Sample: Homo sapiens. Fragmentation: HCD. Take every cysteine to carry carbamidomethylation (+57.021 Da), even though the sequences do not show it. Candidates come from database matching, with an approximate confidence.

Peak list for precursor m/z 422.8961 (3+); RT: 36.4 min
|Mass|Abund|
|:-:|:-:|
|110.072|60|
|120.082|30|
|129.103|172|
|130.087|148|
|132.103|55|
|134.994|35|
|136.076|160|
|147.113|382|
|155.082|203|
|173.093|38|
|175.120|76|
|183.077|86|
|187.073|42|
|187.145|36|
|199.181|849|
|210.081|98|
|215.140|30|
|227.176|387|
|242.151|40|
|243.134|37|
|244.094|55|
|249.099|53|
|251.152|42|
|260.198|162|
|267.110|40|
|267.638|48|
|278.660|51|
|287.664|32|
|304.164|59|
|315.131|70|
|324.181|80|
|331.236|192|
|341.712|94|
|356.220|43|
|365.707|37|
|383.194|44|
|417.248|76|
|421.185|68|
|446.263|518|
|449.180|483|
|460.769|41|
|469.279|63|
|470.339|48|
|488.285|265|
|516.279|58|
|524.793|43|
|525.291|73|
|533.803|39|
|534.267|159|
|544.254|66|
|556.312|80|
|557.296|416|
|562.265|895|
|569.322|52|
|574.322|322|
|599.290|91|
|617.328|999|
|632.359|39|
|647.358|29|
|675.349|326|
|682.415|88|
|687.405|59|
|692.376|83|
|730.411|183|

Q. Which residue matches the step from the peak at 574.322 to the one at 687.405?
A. Peak-to-peak difference 113.083; matches leucine or isoleucine (L/I), residue mass 113.084.

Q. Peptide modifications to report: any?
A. No reportable modification.

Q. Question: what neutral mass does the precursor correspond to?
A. Take the m/z, subtract 1.00728, multiply what remains by 3, and you get 1265.666 Da.

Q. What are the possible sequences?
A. EAEHLLQDAIK
Match confidence: very strong

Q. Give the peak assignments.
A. Imm-H at 110.072; y1-H2O at 129.103; y1-NH3 at 130.087; y1 at 147.113; a2 at 173.093; b2-H2O at 183.077; internal DA at 187.073; internal LL-CO at 199.181; internal LL at 227.176; internal LQ at 242.151; internal QD at 244.094; internal EH-H2O at 249.099; internal HL at 251.152; y2 at 260.198; internal EH at 267.110; y5-H2O(2+) at 278.660; y5(2+) at 287.664; internal QDA at 315.131; y3 at 331.236; y4 at 446.263; b4-H2O at 449.180; y8-NH3(2+) at 460.769; y8(2+) at 469.279; y9-H2O(2+) at 524.793; y9-NH3(2+) at 525.291; y9(2+) at 533.803; y5-H2O at 556.312; y5-NH3 at 557.296; b5-H2O at 562.265; y10(2+) at 569.322; y5 at 574.322; b6-H2O at 675.349; y6 at 687.405

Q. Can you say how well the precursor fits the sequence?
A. The mass error is +3.9 ppm, as the calculated m/z is 422.8945.

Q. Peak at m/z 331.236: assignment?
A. The identity of the m/z 331.236 peak is y3: the last 3 residues (AIK), charge 1+.

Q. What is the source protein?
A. Pre-mRNA-processing factor 39 (PRPF39, Q86UA1), residues 473 to 483.

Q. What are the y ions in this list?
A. y1, y2, y3, y4, y5, y6, y8, y9 and y10.